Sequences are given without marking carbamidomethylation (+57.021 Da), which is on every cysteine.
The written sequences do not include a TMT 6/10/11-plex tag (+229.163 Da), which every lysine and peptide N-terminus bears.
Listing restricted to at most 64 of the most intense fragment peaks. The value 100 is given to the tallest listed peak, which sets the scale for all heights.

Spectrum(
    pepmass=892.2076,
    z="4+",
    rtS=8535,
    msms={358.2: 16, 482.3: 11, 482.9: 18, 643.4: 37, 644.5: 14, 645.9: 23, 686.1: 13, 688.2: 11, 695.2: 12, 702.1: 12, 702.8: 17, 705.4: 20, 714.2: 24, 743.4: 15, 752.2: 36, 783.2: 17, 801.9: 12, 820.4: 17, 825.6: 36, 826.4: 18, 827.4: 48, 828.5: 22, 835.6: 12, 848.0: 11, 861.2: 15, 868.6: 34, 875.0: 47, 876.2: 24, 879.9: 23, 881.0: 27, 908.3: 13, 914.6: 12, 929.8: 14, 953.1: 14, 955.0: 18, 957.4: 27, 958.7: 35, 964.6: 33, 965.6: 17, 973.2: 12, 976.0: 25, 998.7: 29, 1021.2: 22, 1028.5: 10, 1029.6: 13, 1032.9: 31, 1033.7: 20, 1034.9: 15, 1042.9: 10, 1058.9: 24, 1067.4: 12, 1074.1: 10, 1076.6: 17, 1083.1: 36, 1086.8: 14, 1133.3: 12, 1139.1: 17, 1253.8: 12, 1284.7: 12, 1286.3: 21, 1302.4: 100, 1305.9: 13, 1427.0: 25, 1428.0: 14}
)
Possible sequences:
- QVADAIHPNDIVFVMDSSIGQAAHDQALAFR (prob. 99%)
Bonds covered: 13 of 30
Protein: signal-recognition-particle GTPase (PAPYR_2106, A0ABQ8UQT5)
Protein positions: 207-237
Taxon: Paratrimastix pyriformis
Neutral mass: 3564.801 Da
Order not fixed by the main ion series: V2-D4, A5-I6, P8-D10, I11-V12, M15-I19, G20-A22, Q26-R31
Labelled peaks: 827.4 = b6, 875.0 = b14^2, 643.4 = b4, 752.2 = b12^2, 825.6 = b13^2, 958.7 = y18^2, 868.6 = y24^3, 964.6 = b7, 1032.9 = y19^2, 957.4 = y8, 645.9 = b10^2, 828.5 = b6+i, 705.4 = y6, 482.9 = b7^2, 820.4 = y7, 965.6 = b7+i, 358.2 = b1, 644.5 = b4+i, 1284.7 = y12, 1028.5 = y9

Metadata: Origin (species): Paratrimastix pyriformis. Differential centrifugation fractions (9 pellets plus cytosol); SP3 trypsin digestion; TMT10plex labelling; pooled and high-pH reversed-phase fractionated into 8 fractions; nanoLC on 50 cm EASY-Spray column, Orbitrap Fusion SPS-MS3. Sample details: material: cells; tmt channels: differential centrifugation subcellular fractions (LOPIT). The protease here was trypsin. Which instrument and fragmentation? Orbitrap Fusion and CID. Fragments were measured at unit resolution, so match them within 0.5 m/z.